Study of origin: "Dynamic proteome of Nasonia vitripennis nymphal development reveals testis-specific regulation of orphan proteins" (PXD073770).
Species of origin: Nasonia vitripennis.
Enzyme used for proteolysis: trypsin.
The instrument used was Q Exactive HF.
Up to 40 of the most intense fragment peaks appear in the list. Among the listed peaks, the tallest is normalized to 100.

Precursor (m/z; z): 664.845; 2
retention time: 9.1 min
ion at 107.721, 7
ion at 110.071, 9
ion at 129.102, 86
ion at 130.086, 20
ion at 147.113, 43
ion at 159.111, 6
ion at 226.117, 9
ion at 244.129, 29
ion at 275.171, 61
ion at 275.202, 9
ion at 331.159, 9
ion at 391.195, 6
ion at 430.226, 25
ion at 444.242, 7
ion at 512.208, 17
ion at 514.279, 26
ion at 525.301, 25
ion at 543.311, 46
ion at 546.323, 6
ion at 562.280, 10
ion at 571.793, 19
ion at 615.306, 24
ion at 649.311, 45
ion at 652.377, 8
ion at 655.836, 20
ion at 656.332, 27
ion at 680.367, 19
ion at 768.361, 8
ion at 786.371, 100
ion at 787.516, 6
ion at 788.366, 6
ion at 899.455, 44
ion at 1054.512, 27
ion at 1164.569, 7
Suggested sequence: VSDKIHSTADGAK
ID confidence: 0.99
Molecular formula: C55H93N17O21
Explained intensity: 92%
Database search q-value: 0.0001
Observed mass: 1327.675 Da
Fragment matches:
ion at 107.721, 7 = unknown
ion at 110.071, 9 = immonium H
ion at 129.102, 86 = y_1-H2O+
ion at 130.086, 20 = y_1-NH3+
ion at 147.113, 43 = y_1+
ion at 159.111, 6 = a_2+
ion at 226.117, 9 = unknown
ion at 244.129, 29 = internal DK
ion at 275.171, 61 = y_3+
ion at 275.202, 9 = unknown
ion at 331.159, 9 = internal SDK
ion at 391.195, 6 = unknown
ion at 430.226, 25 = b_4+
ion at 444.242, 7 = internal SDKI
ion at 512.208, 17 = unknown
ion at 514.279, 26 = y_10++
ion at 525.301, 25 = b_5-H2O+
ion at 543.311, 46 = b_5+
ion at 546.323, 6 = unknown
ion at 562.280, 10 = y_6+
ion at 571.793, 19 = y_11++
ion at 615.306, 24 = y_12++
ion at 649.311, 45 = y_7+
ion at 652.377, 8 = a_6+
ion at 655.836, 20 = p-H2O++
ion at 656.332, 27 = p-NH3++
ion at 680.367, 19 = b_6+
ion at 768.361, 8 = y_8-H2O+
ion at 786.371, 100 = y_8+
ion at 787.516, 6 = unknown
ion at 788.366, 6 = unknown
ion at 899.455, 44 = y_9+
ion at 1054.512, 27 = b_10+
ion at 1164.569, 7 = b_12-H2O+